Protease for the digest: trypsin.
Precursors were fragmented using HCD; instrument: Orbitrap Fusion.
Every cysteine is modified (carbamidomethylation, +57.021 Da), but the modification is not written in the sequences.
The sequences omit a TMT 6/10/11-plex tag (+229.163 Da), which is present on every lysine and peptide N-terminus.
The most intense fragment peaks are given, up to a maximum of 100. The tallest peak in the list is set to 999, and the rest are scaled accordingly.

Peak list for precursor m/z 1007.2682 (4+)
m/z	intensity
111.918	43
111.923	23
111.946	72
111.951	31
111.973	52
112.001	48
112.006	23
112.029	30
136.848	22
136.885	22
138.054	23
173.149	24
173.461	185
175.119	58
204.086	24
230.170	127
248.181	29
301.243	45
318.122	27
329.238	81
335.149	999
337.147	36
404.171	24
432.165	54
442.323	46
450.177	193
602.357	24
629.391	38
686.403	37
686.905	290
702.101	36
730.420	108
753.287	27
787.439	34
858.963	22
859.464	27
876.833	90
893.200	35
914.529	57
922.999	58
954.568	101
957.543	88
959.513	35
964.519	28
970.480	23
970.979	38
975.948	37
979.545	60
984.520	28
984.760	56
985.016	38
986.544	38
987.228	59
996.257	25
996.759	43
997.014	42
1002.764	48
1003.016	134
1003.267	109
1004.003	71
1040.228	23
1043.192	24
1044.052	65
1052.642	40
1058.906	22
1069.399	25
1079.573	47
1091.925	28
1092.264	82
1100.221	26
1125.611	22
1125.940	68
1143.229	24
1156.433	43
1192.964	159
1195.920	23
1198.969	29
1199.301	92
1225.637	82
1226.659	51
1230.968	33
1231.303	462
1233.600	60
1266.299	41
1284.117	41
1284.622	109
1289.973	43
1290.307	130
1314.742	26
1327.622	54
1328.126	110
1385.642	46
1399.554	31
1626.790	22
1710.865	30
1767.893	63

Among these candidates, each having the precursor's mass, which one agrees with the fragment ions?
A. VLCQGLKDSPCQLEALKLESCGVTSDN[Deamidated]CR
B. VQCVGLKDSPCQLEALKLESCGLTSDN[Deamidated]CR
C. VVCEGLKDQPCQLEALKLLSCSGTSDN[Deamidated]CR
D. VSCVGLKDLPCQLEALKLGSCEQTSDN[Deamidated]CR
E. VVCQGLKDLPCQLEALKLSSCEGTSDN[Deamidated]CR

A, which is VLCQGLKDSPCQLEALKLESCGVTSDN[Deamidated]CR. Matched b and y ions by option: 31 for A, 10 for B, 10 for C, 10 for D and 10 for E.

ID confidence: 0.99
Ions assigned: y1 (175.119); intact tag (230.170); a1 (301.243); y2-NH3 (318.122); b1 (329.238); y2 (335.149); y3-H2O (432.165); b2 (442.323); y3 (450.177); b3 (602.357); b7 2+ (629.391); b8 2+ (686.905); b4 (730.420); y6 (753.287); b5 (787.439); b11 2+ (858.963); b11 2+ 13C (859.464); b17 3+ (876.833); b18 3+ (914.529); b12 2+ (922.999); b19 3+ (957.543); y15 2+ (970.480); y15 2+ 13C (970.979); b13 2+ (979.545); b20 3+ (986.544); prec-H2O 4+ (1002.764); prec-NH3 4+ (1003.016); prec-NH3 4+ 13C (1003.267); b14 2+ (1044.052); b22 3+ (1058.906); y9 (1069.399); b15 2+ (1079.573); b23 3+ (1091.925); b23 3+ 13C (1092.264); b24 3+ (1125.611); b24 3+ 13C (1125.940); y10 (1156.433); b26 3+ (1192.964); b27 3+ (1231.303); y20 2+ (1284.117); y20 2+ 13C (1284.622); b17 2+ (1314.742); y21 2+ (1327.622); y21 2+ 13C (1328.126)